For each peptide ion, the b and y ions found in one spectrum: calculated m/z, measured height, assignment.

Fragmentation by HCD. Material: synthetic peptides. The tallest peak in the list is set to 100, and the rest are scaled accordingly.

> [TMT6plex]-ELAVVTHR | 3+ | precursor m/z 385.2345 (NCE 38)
  [156.593,6%] = y2++
  [175.119,88%] = y1
  [207.116,4%] = y3++
  [312.178,19%] = y2
  [359.213,57%] = b1
  [413.226,57%] = y3
  [472.297,80%] = b2
  [512.294,40%] = y4
  [543.334,100%] = b3
  [611.362,5%] = y5
  [642.402,21%] = b4

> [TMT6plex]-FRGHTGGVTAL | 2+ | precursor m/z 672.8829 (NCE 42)
  [132.102,20%] = y1
  [203.139,15%] = y2
  [377.239,6%] = b1
  [443.248,14%] = b6++
  [471.759,100%] = b7++
  [521.293,33%] = b8++
  [533.340,10%] = b2
  [571.817,14%] = b9++
  [590.361,5%] = b3
  [607.336,7%] = b10++
  [942.511,14%] = b7
  [1041.579,5%] = b8

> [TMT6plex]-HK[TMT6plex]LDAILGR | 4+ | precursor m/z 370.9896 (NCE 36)
  [175.119,19%] = y1
  [184.118,22%] = b1++
  [232.140,19%] = y2
  [242.167,2%] = b2+++
  [318.204,15%] = b4+++
  [345.224,46%] = y3
  [362.747,38%] = b2++
  [367.229,8%] = b1
  [419.289,6%] = b3++
  [458.309,8%] = y4
  [476.803,100%] = b4++
  [512.321,12%] = b5++
  [529.346,7%] = y5
  [644.373,4%] = y6

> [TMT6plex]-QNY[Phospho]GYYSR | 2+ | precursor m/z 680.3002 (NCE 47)
  [175.119,100%] = y1
  [262.151,33%] = y2
  [358.229,49%] = b1
  [425.214,22%] = y3
  [472.272,64%] = b2
  [588.278,5%] = y4
  [645.299,15%] = y5
  [715.301,25%] = b3
  [772.323,40%] = b4
  [888.329,5%] = y6
  [935.386,11%] = b5
  [1002.372,5%] = y7